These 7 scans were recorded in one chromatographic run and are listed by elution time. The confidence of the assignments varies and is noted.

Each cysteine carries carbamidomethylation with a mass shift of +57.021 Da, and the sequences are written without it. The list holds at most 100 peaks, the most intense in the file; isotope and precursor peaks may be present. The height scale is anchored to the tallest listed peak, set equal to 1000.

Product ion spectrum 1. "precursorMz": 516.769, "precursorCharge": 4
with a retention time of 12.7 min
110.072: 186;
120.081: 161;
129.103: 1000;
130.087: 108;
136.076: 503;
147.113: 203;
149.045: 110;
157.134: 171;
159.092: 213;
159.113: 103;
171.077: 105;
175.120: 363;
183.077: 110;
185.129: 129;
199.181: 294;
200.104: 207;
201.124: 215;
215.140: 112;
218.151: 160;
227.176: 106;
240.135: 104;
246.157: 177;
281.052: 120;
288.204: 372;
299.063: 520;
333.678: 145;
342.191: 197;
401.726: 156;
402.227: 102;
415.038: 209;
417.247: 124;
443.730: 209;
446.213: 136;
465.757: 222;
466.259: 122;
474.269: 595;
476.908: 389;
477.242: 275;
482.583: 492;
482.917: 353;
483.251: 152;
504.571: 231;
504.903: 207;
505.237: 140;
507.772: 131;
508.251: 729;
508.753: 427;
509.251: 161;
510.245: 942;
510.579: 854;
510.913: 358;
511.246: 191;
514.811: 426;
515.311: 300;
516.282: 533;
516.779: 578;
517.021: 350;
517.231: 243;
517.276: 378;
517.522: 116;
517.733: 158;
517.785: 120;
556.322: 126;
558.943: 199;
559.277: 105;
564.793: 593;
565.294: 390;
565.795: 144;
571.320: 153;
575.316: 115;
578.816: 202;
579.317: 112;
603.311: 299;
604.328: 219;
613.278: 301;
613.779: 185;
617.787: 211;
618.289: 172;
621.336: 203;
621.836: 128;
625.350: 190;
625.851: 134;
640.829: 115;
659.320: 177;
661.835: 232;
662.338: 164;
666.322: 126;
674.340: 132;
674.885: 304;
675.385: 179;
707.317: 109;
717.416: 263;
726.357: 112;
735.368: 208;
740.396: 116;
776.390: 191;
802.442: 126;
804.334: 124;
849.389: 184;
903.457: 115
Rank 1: HMKPTQANPDGGIIEKEAK
Confidence: probable, 90%
Competing matches: -
Calculated mass: 2063.0470 Da
Explained intensity: 14%
Cleavages seen: 6 of 18
Measured neutral mass: 2063.047 Da
Order taken from the database: H1-N8, P9-G12, E15-E17
Peak labels: Imm-H = 110.072, y1-H2O = 129.103, y1-NH3 = 130.087, y1 = 147.113, y2-NH3 = 201.124, y2 = 218.151, b8-NH3^2 = 446.213, y11^2 = 578.816, y11^2 13C = 579.317, y5 = 604.328, b12^2 = 617.787, b12^2 13C = 618.289, y6 = 717.416, b7-H2O = 776.390

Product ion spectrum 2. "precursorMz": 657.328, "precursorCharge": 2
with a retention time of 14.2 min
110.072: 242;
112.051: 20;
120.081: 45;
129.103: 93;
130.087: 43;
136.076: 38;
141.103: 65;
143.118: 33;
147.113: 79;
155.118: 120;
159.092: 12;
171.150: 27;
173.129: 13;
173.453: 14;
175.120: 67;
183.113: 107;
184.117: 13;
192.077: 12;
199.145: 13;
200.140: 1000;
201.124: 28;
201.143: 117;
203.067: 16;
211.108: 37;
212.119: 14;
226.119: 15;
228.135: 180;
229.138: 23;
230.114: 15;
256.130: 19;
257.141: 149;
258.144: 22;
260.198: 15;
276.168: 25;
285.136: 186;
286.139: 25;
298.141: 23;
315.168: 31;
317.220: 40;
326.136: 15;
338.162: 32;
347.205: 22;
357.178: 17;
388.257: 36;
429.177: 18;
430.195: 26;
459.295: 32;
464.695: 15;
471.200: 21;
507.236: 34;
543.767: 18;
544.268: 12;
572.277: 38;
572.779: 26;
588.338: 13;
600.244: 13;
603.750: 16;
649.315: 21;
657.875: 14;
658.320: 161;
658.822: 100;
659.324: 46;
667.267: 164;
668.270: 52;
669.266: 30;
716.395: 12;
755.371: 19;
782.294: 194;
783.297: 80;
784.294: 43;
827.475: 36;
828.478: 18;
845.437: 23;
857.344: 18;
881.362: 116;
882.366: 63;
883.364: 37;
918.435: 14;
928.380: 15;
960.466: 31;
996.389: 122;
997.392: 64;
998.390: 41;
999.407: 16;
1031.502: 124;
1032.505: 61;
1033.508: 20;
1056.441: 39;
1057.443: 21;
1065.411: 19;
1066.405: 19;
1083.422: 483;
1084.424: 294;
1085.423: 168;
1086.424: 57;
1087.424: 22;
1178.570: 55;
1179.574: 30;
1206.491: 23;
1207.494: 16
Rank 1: GIGPAYSDKYSR
Confidence: favoured, 80%
Competing matches: -
Measured neutral mass: 1312.641 Da
Peak labels: Imm-Y = 136.076, a2 = 143.118, y1 = 175.120, a3 = 200.140, a3 13C = 201.143, internal GPA = 226.119, b3 = 228.135, b3 13C = 229.138, y9^2 = 543.767, y9^2 13C = 544.268, y10^2 = 572.277, y10^2 13C = 572.779, y6 = 755.371, y7 = 918.435
Probable co-eluting peptide: NISDVDCCATR/2 at m/z 655.78, with y2 = 276.168, b3 = 315.168, y3 = 347.205, b4 = 430.195, y4 = 507.236, y5 = 667.267, y6 = 782.294, y7 = 881.362, y8 = 996.389, y9 = 1083.422

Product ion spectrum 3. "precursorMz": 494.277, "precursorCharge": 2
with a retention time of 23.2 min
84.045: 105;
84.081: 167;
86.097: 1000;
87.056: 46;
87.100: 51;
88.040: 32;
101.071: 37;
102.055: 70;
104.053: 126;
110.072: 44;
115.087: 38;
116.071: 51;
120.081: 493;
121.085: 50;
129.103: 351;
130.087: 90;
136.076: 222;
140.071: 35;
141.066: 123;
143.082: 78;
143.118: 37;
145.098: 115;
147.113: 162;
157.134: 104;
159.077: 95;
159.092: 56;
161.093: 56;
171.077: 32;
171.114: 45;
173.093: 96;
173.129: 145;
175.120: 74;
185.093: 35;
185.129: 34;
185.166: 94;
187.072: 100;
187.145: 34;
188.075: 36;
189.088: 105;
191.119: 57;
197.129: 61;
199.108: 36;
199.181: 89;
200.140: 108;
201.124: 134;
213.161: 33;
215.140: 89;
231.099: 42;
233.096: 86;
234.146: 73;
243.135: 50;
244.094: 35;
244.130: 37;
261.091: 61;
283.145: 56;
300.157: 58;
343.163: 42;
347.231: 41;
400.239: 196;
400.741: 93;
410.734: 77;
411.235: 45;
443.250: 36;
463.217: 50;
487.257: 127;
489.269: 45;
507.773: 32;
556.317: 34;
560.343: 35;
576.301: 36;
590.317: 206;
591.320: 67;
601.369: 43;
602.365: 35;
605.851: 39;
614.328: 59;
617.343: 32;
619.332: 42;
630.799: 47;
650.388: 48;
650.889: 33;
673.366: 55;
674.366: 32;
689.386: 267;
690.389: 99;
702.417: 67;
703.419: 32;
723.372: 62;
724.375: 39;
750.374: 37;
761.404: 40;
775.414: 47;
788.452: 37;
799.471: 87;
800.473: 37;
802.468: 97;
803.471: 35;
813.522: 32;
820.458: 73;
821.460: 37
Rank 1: STPTEALLR
Confidence: uncertain, 40%
Competing matches: -
Measured neutral mass: 986.539 Da
Peak labels: Imm-E-H2O = 84.045, Imm-L/I = 86.097, Imm-L/I 13C = 87.100, Imm-E = 102.055, a2 = 161.093, b2-H2O = 171.077, y1 = 175.120, b2 = 189.088, y7^2 = 400.239, y7^2 13C = 400.741, y5 = 601.369, y6 = 702.417, y6 13C = 703.419, y7 = 799.471, y7 13C = 800.473
Probable co-eluting peptide: ADIVNEISK/2 at m/z 494.77, with y1 = 147.113, b2 = 187.072, y2 = 234.146, b3 = 300.157, y3 = 347.231, y5 = 590.317, y6 = 689.386, y7 = 802.468

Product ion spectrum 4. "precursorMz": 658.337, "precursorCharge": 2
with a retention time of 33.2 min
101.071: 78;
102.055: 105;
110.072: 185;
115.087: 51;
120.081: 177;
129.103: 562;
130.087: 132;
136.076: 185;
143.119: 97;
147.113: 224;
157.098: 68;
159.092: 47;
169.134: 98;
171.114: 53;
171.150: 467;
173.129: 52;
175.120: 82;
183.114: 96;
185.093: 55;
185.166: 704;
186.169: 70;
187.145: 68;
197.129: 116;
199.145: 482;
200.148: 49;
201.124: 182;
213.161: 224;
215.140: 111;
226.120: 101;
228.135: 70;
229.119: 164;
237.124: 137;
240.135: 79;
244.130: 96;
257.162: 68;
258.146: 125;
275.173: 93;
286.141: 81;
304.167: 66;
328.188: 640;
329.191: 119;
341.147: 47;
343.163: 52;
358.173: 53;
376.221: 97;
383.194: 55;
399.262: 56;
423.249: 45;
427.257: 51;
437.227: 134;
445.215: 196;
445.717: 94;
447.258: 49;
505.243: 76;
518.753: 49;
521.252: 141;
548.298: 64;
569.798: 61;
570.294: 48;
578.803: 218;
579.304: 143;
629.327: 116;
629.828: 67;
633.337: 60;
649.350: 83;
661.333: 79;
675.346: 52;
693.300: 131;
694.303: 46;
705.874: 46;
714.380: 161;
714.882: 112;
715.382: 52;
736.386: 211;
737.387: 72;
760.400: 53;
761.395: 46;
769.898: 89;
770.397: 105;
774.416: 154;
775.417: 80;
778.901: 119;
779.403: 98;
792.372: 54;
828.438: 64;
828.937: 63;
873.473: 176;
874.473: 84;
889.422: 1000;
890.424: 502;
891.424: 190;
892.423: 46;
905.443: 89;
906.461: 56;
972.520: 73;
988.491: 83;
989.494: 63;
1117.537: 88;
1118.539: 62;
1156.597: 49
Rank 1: TAGLFGNMLYTK
Confidence: outside chance, 30%
Competing matches: -
Measured neutral mass: 1314.659 Da
Peak labels: Imm-F = 120.081, y1-H2O = 129.103, y1-NH3 = 130.087, Imm-Y = 136.076, y1 = 147.113, a7 = 633.337, b7 = 661.333, b8 = 792.372

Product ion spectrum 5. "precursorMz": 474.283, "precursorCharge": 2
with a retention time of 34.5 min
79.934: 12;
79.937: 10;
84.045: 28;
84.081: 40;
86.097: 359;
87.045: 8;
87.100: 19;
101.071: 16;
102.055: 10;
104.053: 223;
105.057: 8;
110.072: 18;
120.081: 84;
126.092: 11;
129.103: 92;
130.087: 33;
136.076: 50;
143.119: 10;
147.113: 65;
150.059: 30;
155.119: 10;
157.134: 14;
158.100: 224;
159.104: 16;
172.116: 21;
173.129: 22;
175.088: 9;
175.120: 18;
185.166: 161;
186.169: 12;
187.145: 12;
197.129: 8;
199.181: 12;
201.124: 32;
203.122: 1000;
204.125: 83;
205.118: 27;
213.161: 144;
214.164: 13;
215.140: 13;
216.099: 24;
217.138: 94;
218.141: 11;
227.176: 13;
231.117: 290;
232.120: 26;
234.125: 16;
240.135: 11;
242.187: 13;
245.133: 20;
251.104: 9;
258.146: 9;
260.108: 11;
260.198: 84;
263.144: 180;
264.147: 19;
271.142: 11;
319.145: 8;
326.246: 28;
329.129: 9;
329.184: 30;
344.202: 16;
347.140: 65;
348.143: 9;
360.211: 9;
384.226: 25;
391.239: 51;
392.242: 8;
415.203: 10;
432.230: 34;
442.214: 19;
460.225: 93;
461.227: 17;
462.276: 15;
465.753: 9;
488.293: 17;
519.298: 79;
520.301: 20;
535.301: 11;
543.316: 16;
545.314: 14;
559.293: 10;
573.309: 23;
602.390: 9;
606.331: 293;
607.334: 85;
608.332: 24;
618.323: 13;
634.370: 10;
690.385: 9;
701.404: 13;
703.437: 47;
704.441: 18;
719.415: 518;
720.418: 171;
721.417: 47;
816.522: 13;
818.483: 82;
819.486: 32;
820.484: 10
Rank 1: MLTLQTIK
Confidence: uncertain, 50%
Competing matches: -
Measured neutral mass: 946.551 Da
Peak labels: Imm-Q-NH3 = 84.045, Imm-K-NH3 = 84.081, Imm-L/I = 86.097, Imm-L/I 13C = 87.100, Imm-Q = 101.071, Imm-M = 104.053, Imm-M 13C = 105.057, y1-H2O = 129.103, y1-NH3 = 130.087, y1 = 147.113, a2 = 217.138, a2 13C = 218.141, y2-H2O = 242.187, b2 = 245.133, y2 = 260.198, y5 = 602.390, y6 = 703.437, y6 13C = 704.441, y7 = 816.522
Probable co-eluting peptide: MVISGAMLK/2 at m/z 475.26, with b2 = 231.117, b3 = 344.202, y3 = 391.239, y4 = 462.276, y5 = 519.298, b6 = 559.293, y6 = 606.331, y7 = 719.415, y8 = 818.483

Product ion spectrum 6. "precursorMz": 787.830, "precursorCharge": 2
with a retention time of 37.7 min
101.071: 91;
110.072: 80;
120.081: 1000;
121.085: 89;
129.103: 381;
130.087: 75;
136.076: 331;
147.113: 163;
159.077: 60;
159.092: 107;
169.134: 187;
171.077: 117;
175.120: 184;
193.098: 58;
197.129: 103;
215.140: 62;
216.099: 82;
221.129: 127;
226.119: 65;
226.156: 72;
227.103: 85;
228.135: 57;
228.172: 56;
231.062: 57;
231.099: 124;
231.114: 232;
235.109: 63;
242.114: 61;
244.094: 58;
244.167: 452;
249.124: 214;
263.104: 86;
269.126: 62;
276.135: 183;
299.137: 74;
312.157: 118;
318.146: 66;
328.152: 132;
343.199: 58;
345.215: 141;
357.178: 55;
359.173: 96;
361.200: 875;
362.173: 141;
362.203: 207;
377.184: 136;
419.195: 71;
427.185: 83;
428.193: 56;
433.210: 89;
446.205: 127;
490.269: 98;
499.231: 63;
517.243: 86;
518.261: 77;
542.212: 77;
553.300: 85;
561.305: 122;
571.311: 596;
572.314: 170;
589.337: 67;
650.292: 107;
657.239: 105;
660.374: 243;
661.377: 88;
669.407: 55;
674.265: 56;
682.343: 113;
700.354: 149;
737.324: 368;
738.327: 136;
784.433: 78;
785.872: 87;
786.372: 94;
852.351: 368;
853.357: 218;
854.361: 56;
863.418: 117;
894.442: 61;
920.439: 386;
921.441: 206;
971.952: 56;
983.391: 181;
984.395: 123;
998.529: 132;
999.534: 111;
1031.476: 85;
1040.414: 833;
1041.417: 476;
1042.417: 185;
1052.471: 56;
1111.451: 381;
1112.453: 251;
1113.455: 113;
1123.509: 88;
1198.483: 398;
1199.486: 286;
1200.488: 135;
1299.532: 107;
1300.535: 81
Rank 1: not identified
Measured neutral mass: 1573.645 Da
A peptide near this m/z would explain some peaks: VKDFVAPVDDDDQGYEPETPK/3 at m/z 788.70, with y1 = 147.113, b2 = 228.172, y2 = 244.167, b3 = 343.199, y3 = 345.215, b4 = 490.269, y5 = 571.311, b5 = 589.337, b6 = 660.374, y6 = 700.354, y7 = 863.418, y8 = 920.439

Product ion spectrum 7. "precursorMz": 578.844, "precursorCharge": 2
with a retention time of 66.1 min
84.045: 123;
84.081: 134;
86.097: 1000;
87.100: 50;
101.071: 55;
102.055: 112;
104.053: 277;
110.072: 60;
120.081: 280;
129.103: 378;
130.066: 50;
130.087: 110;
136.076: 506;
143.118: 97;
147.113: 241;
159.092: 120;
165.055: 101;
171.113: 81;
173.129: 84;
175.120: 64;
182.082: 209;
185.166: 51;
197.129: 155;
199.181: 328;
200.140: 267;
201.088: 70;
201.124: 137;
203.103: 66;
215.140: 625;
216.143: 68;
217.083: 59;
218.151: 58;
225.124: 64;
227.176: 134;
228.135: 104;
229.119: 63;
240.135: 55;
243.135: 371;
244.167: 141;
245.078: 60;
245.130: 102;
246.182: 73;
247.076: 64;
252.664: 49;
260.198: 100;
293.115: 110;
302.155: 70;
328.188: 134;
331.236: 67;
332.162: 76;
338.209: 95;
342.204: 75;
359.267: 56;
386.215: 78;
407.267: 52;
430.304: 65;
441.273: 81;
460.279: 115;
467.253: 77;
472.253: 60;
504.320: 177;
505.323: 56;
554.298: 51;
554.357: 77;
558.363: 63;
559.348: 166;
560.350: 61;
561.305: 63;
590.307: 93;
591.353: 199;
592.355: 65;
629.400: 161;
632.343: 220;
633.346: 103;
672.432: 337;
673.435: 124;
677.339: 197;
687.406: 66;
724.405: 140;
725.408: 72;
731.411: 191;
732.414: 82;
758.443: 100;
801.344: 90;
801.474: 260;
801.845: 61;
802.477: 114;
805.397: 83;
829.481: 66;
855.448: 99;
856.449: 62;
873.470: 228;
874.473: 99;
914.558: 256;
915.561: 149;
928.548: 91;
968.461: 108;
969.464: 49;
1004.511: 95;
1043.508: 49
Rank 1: EILELVELAK
Confidence: secure, 99%
Competing matches: -
Calculated mass: 1155.6751 Da
Explained intensity: 42%
Cleavages seen: 8 of 9
Measured neutral mass: 1155.673 Da
Order taken from the database: E1-I2
Peak labels: Imm-E-H2O = 84.045, Imm-K-NH3 = 84.081, Imm-L/I = 86.097, Imm-L/I 13C = 87.100, a1 = 102.055, y1-H2O = 129.103, y1-NH3 = 130.087, y1 = 147.113, y2-H2O = 200.140, y2-NH3 = 201.124, a2 = 215.140, a2 13C = 216.143, y2 = 218.151, b2-H2O = 225.124, b2 = 243.135, y3 = 331.236, b3-H2O = 338.209, internal ELV = 342.204, y4 = 460.279, b4-H2O = 467.253, y5 = 559.348, y5 13C = 560.350, y6 = 672.432, y6 13C = 673.435, y7 = 801.474, y7 13C = 802.477, y8 = 914.558, y8 13C = 915.561

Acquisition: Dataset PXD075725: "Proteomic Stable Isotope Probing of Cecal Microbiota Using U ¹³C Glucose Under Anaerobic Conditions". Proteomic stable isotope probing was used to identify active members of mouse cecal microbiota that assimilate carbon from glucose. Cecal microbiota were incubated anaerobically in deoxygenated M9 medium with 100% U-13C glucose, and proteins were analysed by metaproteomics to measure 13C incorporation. Sample details: organism: mouse cecal microbiota; treatment: 100% U-13C glucose labelling; medium: deoxygenated M9 medium with 0.3 g/L sodium thioglycolate; setting: anaerobic incubation. The proteins had been digested by trypsin. How were the spectra acquired? On Orbitrap Fusion Lumos, using HCD.